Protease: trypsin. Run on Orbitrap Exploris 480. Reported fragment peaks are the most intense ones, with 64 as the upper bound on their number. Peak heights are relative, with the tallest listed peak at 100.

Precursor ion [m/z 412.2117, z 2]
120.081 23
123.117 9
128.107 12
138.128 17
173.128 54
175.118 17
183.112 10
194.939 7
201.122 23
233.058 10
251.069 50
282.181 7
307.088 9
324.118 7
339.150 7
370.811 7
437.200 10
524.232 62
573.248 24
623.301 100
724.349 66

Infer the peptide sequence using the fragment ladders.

A precursor at m/z 412.2117 with charge 2+ means a neutral mass of 822.409 Da.

y-ion series, C-terminus onward, starting at 19.018 (water plus a proton):
y1 175.118: +156.100 = R
y2 324.118: +149.000 = C(+45.99)
y3 437.200: +113.082 = L/I
y4 524.232: +87.032 = S
y5 623.301: +99.069 = V
y6 724.349: +101.048 = T
From: last y ion; to: whole peptide (MH+); difference: 99.07 = V

The peptide matched here is VTVSIC(mmts)R; its mass is calculated as 822.409 Da. The ladders do not distinguish L from I.

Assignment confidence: very strong, 99%
Ions assigned: 623.301 = y5 | 724.349 = y6 | 524.232 = y4 | 173.128 = a2 | 201.122 = b2 | 175.118 = y1 | 183.112 = b2-H2O | 437.200 = y3 | 307.088 = y2-NH3 | 282.181 = b3-H2O | 324.118 = y2